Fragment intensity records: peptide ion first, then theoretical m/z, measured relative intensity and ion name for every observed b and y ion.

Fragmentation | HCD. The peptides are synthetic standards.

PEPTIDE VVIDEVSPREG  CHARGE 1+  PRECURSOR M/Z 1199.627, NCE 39
199.144, int 83 <b2>
427.255, int 28 <b4>
458.236, int 53 <y4>
545.268, int 14 <y5>
556.298, int 23 <b5>
644.336, int 39 <y6>
773.379, int 100 <y7>

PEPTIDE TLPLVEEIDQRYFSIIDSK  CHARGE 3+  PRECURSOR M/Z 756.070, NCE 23
147.113, int 2 <y1>
215.139, int 18 <b2>
234.145, int 7 <y2>
425.276, int 2 <b4>
524.344, int 2 <b5>
628.835, int 10 <y10 2+>
686.349, int 3 <y11 2+>
729.385, int 2 <b12 2+>
807.412, int 7 <y13 2+>
809.440, int 2 <y7>
871.933, int 17 <y14 2+>
921.468, int 20 <y15 2+>
978.010, int 6 <y16 2+>
1026.536, int 100 <y17 2+>

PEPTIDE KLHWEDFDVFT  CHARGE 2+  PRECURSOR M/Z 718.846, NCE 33
120.066, int 19 <y1>
242.186, int 5 <b2>
267.134, int 69 <y2>
347.687, int 1 <b5 2+>
379.245, int 26 <b3>
405.201, int 8 <b6 2+>
478.735, int 10 <b7 2+>
536.248, int 100 <b8 2+>
565.325, int 12 <b4>
585.783, int 18 <b9 2+>
659.317, int 2 <b10 2+>
694.367, int 10 <b5>
809.394, int 15 <b6>
956.462, int 9 <b7>
1071.489, int 72 <b8>
1170.558, int 51 <b9>
1317.626, int 2 <b10>

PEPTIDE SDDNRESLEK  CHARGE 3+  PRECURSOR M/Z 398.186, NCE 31
147.113, int 100 <y1>
203.066, int 40 <b2>
276.155, int 34 <y2>
381.211, int 6 <y6 2+>
438.233, int 74 <y7 2+>
476.271, int 17 <y4>
495.746, int 68 <y8 2+>
553.260, int 45 <y9 2+>
717.280, int 25 <b6>

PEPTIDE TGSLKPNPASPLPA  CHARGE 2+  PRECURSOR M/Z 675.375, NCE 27
159.076, int 1 <b2>
187.108, int 100 <y2>
246.108, int 1 <b3>
300.192, int 2 <y3>
359.193, int 2 <b4>
397.245, int 10 <y4>
433.740, int 2 <b9 2+>
477.256, int 5 <b10 2+>
484.277, int 3 <y5>
487.287, int 2 <b5>
525.783, int 8 <b11 2+>
582.325, int 4 <b12 2+>
584.340, int 1 <b6>
630.851, int 2 <b13 2+>
652.366, int 2 <y7>
698.383, int 4 <b7>
795.436, int 1 <b8>
863.462, int 3 <y9>
866.473, int 7 <b9>
953.505, int 22 <b10>
991.557, int 1 <y10>
1050.558, int 1 <b11>
1163.642, int 49 <b12>

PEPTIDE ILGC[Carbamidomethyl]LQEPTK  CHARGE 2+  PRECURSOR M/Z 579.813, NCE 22
147.113, int 3 <y1>
227.175, int 63 <b2>
248.160, int 1 <y2>
284.197, int 7 <b3>
345.213, int 14 <y3>
438.218, int 3 <y7 2+>
444.228, int 7 <b4>
466.729, int 9 <y8 2+>
474.256, int 9 <y4>
523.271, int 31 <y9 2+>
557.312, int 4 <b5>
602.314, int 11 <y5>
685.370, int 3 <b6>
715.398, int 11 <y6>
814.413, int 4 <b7>
875.429, int 6 <y7>
911.466, int 1 <b8>
932.451, int 100 <y8>
1012.513, int 1 <b9>
1045.535, int 10 <y9>

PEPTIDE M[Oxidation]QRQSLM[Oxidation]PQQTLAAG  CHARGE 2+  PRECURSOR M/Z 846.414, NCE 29
147.076, int 3 <y2>
218.114, int 4 <y3>
276.101, int 1 <b2>
331.198, int 3 <y4>
432.202, int 2 <b3>
432.245, int 1 <y5>
454.210, int 8 <b7 2+>
560.261, int 5 <b4>
566.766, int 10 <b9 2+>
630.795, int 19 <b10 2+>
647.293, int 3 <b5>
681.319, int 45 <b11 2+>
688.362, int 1 <y7>
737.861, int 16 <b12 2+>
760.377, int 20 <b6>
773.379, int 20 <b13 2+>
785.415, int 13 <y8>
808.898, int 7 <b14 2+>
907.412, int 100 <b7>
932.451, int 2 <y9>
1132.524, int 12 <b9>
1260.582, int 8 <b10>
1361.630, int 4 <b11>